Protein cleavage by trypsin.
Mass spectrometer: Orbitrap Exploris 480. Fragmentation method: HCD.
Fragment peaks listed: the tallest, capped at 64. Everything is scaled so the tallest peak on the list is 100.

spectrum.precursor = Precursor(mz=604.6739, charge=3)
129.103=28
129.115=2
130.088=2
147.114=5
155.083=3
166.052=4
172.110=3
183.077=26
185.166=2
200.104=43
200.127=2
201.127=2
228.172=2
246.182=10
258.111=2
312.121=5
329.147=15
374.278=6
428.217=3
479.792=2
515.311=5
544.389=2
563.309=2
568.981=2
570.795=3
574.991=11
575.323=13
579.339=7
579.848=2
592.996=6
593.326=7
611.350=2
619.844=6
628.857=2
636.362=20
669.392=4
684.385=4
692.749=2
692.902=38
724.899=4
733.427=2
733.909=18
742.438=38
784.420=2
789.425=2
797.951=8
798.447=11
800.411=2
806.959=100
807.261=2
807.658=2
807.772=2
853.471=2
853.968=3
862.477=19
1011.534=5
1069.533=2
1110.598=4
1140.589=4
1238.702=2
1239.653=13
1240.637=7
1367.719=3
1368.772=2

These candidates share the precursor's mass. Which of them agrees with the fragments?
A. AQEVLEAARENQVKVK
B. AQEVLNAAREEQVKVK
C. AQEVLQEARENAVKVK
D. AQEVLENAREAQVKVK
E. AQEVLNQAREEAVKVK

E
b and y ion matches: 10 for A, 11 for B, 11 for C, 12 for D and 14 for E.

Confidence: 0.99
Peak annotations: y14²⁺ = 806.959, b2 = 200.104, y12²⁺ = 692.902, y13²⁺ = 742.438, y1-H2O = 129.103, b2-NH3 = 183.077, y11²⁺ = 636.362, y15-NH3²⁺ = 862.477, b3 = 329.147, y14-NH3²⁺ = 798.447, y2 = 246.182, y14-H2O²⁺ = 797.951, y10²⁺ = 579.339, y3 = 374.278, b3-NH3 = 312.121, y9²⁺ = 515.311, y1 = 147.114, y12-NH3²⁺ = 684.385, a2 = 172.110, b4 = 428.217, y2-H2O = 228.172, y5 = 544.389, y1-NH3 = 130.088, y8²⁺ = 479.792, y13-H2O²⁺ = 733.427, internal QE = 258.111, immonium R = 129.115